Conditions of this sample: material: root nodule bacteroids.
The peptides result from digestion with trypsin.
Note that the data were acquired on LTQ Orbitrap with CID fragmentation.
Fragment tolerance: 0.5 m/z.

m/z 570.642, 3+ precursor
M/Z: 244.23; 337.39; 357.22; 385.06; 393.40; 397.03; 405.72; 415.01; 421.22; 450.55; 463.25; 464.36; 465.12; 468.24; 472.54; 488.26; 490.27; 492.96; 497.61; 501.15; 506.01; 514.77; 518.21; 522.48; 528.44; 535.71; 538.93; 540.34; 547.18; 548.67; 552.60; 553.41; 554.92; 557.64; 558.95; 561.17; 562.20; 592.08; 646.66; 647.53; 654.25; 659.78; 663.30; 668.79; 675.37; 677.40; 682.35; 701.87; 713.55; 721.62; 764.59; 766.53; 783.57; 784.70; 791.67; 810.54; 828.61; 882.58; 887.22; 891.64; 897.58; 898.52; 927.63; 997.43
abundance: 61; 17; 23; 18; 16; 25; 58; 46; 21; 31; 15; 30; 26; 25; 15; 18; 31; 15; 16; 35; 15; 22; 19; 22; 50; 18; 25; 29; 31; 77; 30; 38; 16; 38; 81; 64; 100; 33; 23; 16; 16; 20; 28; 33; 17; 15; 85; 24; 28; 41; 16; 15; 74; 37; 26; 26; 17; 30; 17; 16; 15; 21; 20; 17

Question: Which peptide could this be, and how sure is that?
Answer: IEREGKDVTITAYSK [high, 99%]

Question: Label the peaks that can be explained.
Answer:
  468.24 y4+
  682.35 y6+
  783.57 y7+
  882.58 y8+
  997.43 y9+
  592.08 y11++
  490.27 y13+++
  528.44 b4+
  713.55 b6+
  357.22 b6++
  828.61 b7+
  415.01 b7++
  927.63 b8+
  464.36 b8++
  514.77 b9++
  810.54 b7-H2O+
  506.01 b9-H2O++
  784.70 y7+ iso1

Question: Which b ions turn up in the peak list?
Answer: b4, b6, b7, b8 and b9.

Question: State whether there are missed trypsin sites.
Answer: missed=2; after R3 and K6.

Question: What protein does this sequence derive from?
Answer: Pyruvate dehydrogenase E1 component subunit beta (PHAVU_008G000800g, V7AZT1, Phaseolus vulgaris), residues 226 to 240.